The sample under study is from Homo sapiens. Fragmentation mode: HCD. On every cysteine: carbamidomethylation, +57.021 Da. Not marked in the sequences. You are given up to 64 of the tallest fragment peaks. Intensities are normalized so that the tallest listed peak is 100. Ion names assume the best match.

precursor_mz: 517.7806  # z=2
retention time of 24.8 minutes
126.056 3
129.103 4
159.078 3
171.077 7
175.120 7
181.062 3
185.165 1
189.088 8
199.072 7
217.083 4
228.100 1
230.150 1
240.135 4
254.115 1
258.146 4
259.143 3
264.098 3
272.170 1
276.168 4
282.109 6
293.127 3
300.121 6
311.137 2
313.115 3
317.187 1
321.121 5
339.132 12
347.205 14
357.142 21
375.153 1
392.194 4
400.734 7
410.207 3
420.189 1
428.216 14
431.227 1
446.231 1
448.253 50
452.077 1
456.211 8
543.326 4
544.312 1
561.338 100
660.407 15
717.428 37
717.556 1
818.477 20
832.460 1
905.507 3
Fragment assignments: 175.120 y1+ +R, 276.168 y2+ +T, 347.205 y3+ +A, 448.253 y4+ +T, 561.338 y5+ +L, 660.407 y6+ +V, 717.428 y7+ +G, 818.477 y8+ +T, 905.507 y9+ +S, 217.083 b2+ +Q(deam)S, 375.153 b4+ +TG, 259.143 y2-NH3+, 431.227 y4-NH3+, 543.326 y5-H2O+, 544.312 y5-NH3+, 272.170 y5-H2O++, 400.734 y8-H2O++, 199.072 b2-H2O+, 300.121 b3-H2O+, 357.142 b4-H2O+, 456.211 b5-H2O+, 189.088 a2+, 159.078 TG internal, 240.135 TGV-H2O internal, 258.146 TGV internal
First choice: Q(deam)STGVLTATR
Est. probability: 99%
Runners-up: -
Mods: deamidation on Q1 | Monoisotopic mass: 1033.5404 Da | Error: +6.0 ppm | Matched intensity: 80% | From protein: Protein EVI2A (EVI2A, P22794) | Species: Homo sapiens | Stretches of unproven order: none